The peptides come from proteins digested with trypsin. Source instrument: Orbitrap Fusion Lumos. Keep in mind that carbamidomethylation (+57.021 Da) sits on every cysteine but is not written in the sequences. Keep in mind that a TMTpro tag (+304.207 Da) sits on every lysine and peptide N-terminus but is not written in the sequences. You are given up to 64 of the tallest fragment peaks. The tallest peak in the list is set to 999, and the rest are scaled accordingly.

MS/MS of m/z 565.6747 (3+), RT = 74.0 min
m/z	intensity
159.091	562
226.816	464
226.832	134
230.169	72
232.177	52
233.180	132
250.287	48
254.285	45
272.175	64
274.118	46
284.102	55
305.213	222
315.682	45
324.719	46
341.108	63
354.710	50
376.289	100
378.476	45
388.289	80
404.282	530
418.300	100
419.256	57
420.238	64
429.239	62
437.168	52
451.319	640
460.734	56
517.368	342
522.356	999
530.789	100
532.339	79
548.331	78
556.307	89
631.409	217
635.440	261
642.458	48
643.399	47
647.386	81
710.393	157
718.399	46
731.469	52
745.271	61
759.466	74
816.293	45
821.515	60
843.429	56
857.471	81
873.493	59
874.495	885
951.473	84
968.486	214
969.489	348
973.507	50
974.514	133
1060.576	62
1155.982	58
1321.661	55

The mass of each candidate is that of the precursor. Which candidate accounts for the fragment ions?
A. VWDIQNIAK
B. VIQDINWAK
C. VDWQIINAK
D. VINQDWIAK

D fits best. Matched b and y ions: 5 for A, 4 for B, 3 for C and 10 for D.

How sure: 0.99
Fragment ions: 159.091 immonium W, 305.213 tag ion, 376.289 a1, 404.282 b1, 451.319 y1, 517.368 b2, 522.356 y2, 631.409 b3, 635.440 y3, 731.469 a4, 759.466 b4, 821.515 y4, 857.471 b5-NH3, 874.495 b5, 1060.576 b6